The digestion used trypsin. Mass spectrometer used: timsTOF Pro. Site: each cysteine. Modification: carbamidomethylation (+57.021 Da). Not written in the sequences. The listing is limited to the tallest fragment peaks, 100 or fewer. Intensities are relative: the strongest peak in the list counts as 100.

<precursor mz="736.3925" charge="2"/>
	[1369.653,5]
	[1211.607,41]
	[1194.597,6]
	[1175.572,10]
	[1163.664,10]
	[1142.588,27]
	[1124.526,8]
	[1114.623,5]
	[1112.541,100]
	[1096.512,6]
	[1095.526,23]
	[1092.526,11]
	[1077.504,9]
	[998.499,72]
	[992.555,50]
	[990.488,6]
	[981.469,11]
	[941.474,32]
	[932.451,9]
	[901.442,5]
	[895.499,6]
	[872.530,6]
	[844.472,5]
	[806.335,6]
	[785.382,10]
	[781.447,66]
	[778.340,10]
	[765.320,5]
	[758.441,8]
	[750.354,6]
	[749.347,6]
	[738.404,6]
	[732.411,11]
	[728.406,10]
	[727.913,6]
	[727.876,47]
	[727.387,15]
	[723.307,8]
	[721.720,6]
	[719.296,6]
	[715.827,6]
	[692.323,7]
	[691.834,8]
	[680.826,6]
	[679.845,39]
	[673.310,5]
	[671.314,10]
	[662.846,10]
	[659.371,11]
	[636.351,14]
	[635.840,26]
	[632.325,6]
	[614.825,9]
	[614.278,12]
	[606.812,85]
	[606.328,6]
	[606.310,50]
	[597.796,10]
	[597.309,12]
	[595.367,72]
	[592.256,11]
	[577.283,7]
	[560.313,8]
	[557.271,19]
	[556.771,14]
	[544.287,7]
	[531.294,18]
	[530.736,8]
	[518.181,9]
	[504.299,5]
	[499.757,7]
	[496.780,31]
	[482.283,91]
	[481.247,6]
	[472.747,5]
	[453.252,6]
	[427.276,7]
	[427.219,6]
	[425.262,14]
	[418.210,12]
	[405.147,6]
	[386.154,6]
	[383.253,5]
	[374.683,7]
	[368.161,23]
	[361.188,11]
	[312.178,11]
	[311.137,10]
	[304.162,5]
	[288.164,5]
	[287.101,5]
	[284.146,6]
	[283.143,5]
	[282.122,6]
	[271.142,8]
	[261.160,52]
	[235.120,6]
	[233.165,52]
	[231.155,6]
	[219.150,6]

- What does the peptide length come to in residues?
  12 residues.

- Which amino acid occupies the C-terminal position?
  Arginine (R)

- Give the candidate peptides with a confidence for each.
  IFVNGCWIGIHR (confidence 90%)

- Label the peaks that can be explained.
  233.165,a2+
261.160,b2+
271.142,int. VNG
312.178,y2+
361.188,int. FVN
418.210,int. FVNG
425.262,y3+
482.283,y4+
499.757,y8++
518.181,int. NGCW
531.294,b5+
556.771,y9++
557.271,y9++ iso1
595.367,y5+
597.796,y10-NH3++
606.310,y10++
673.310,b6-H2O+
679.845,y11++
727.387,parent-H2O++
727.876,parent-NH3++
781.447,y6+
941.474,y7+
981.469,y8-NH3+
990.488,b8+
998.499,y8+
1095.526,y9-NH3+
1112.541,y9+
1142.588,b10-H2O+
1194.597,y10-NH3+
1211.607,y10+

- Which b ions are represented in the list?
  b2, b5 and b8.

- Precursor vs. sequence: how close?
  The m/z calculates to 736.3850, so the error is +10.2 ppm.

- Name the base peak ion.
  The signal at m/z 1112.541 corresponds to y9+, namely the last 9 residues (NGCWIGIHR), charge 1+.

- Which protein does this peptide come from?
  DNA-directed RNA polymerase subunit beta (EDS130_LOCUS33003, A0A815H1R2, Adineta ricciae), residues 566 to 577; the same sequence is also encoded elsewhere (other genes: 3).